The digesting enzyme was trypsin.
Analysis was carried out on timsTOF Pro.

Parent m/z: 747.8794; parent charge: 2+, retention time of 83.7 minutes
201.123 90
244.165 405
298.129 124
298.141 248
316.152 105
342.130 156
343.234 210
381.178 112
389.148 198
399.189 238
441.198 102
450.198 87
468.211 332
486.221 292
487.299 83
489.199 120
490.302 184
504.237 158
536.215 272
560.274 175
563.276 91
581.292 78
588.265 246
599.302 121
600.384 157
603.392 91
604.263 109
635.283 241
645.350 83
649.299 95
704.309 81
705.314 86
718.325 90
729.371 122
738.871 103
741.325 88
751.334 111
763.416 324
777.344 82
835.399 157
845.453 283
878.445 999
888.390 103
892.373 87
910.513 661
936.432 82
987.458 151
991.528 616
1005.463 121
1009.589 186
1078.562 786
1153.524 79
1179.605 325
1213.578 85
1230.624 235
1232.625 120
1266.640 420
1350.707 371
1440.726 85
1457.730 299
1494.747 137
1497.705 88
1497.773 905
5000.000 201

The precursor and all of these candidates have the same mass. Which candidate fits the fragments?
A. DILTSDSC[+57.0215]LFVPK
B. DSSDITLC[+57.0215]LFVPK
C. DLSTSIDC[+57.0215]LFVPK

(C)
Matches (b and y ions) = 8 for A, 7 for B and 14 for C.

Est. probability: 0.99
What each peak is: 878.445 [y7+] | 1078.562 [y9+] | 991.528 [y8+] | 1266.640 [y11+] | 244.165 [y2+] | 1179.605 [y10+] | 763.416 [y6+] | 486.221 [b5-H2O+] | 536.215 [int(DC[+57.0215]LF)] | 298.141 [b3-H2O+] | 399.189 [b4-H2O+] | 343.234 [y3+] | 389.148 [int(IDC[+57.0215])] | 490.302 [y4+] | 504.237 [b5+] | 987.458 [b9-H2O+] | 1494.747 [parent+] | 1005.463 [b9+] | 599.302 [b6-H2O+] | 316.152 [b3+] | 738.871 [parent-H2O++] | 603.392 [y5+] | 201.123 [a2+] | 892.373 [b8+]